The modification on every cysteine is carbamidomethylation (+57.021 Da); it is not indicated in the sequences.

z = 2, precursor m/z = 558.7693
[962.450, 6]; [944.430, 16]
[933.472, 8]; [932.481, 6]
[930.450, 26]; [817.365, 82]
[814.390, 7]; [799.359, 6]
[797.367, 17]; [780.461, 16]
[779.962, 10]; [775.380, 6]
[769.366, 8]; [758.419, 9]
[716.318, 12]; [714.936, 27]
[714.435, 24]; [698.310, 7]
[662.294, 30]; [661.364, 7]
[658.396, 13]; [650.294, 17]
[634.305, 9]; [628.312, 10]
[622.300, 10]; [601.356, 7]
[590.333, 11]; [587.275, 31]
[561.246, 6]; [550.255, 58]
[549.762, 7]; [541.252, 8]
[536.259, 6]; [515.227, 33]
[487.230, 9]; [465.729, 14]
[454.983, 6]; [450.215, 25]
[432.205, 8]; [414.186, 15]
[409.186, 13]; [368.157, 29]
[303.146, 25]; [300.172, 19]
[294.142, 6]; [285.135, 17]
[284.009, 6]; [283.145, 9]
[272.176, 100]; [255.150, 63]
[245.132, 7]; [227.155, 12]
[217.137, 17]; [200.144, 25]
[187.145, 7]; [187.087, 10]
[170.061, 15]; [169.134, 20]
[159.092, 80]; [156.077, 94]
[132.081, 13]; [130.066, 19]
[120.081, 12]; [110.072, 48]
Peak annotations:
272.18	a(2)
156.08	y(1)
817.37	y(6)
159.09	immonium W
550.26	parent-NH3++
110.07	immonium H
515.23	int. TEHF
587.28	y(4)
368.16	int. TEH
930.45	y(7)
303.15	y(2)
450.22	y(3)
300.17	b(2)
285.14	y(2)-H2O
465.73	y(7)++
409.19	y(6)++
120.08	immonium F
716.32	y(5)
432.21	y(3)-H2O
698.31	y(5)-H2O
814.39	b(6)
549.76	parent-H2O++
294.14	y(4)++
799.36	y(6)-H2O
561.25	int. EHFF
Peptide call: WLTEHFFH - secure
Modified residues: none
Formula: C56H69N13O12
Theoretical neutral mass: 1115.5189 Da
Mass error: +4.6 ppm
Matched intensity: 59%
Backbone bonds with an ion: 7 of 7
Protein match: Transmembrane protease serine 12 (TMPRSS12, Q86WS5)
Residues: 312-319
Species: Homo sapiens

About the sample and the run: organism=Homo sapiens. MS/MS fragmentation: HCD.